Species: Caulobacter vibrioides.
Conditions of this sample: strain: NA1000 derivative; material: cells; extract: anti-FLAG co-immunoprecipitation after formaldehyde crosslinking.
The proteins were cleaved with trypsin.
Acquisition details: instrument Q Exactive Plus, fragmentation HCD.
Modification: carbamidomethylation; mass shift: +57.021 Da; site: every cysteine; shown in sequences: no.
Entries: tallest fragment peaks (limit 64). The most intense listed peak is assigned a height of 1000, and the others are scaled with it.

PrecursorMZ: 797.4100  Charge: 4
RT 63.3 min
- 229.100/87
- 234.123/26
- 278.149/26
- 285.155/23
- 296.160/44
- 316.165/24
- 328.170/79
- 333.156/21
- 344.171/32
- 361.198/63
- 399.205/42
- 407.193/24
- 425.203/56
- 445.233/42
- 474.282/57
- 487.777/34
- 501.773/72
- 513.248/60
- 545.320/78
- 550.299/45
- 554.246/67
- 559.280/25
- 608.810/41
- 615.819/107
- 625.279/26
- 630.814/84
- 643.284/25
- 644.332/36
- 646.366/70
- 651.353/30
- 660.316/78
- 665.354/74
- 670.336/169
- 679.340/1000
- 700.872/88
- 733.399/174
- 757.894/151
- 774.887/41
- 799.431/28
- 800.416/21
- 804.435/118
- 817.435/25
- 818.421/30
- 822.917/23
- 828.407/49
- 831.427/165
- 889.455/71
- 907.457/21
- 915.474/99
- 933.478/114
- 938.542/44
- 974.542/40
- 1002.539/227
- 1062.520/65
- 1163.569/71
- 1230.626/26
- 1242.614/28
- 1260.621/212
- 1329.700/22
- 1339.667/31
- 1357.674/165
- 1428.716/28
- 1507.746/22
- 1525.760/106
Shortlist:
- RKGM(ox)DTLALPMVANFPAPPTEEASTAIWR: secure
Modifications: oxidation on M4
Monoisotopic mass: 3185.6002 Da
Precursor mass error: +3.4 ppm
Explained intensity: 93%
Cleavages seen: 21 of 28
Residues the ladder does not order: R1-L7, W28-R29
Ions assigned: PM internal at 229.100; PPT-H2O internal at 278.149; VAN internal at 285.155; PPT internal at 296.160; FPA internal at 316.165; PMV internal at 328.170; KGM(ox) internal at 333.156; y_2-NH3 at 344.171; y_2 at 361.198; PMVA internal at 399.205; PPTE internal at 425.203; b_8^2+ at 445.233; y_3 at 474.282; b_9^2+ at 501.773; PMVAN internal at 513.248; y_4 at 545.320; b_10^2+ at 550.299; PPTEE internal at 554.246; b_11^2+ at 615.819; PPTEEA internal at 625.279; y_11^2+ at 630.814; y_5 at 646.366; PMVANF internal at 660.316; b_12^2+ at 665.354; y_12-H2O^2+ at 670.336; y_12^2+ at 679.340; b_13^2+ at 700.872; y_6 at 733.399; b_14^2+ at 757.894; y_7 at 804.435; b_7 at 818.421; b_15-NH3^2+ at 822.917; y_15-NH3^2+ at 828.407; b_15^2+ at 831.427; b_8 at 889.455; b_17^2+ at 915.474; y_8 at 933.478; b_9-CH4SO at 938.542; a_9 at 974.542; b_9 at 1002.539; y_9 at 1062.520; y_10 at 1163.569; b_11 at 1230.626; y_11-H2O at 1242.614; y_11 at 1260.621; b_12 at 1329.700; y_12-H2O at 1339.667; y_12 at 1357.674; y_13 at 1428.716; y_14-H2O at 1507.746; y_14 at 1525.760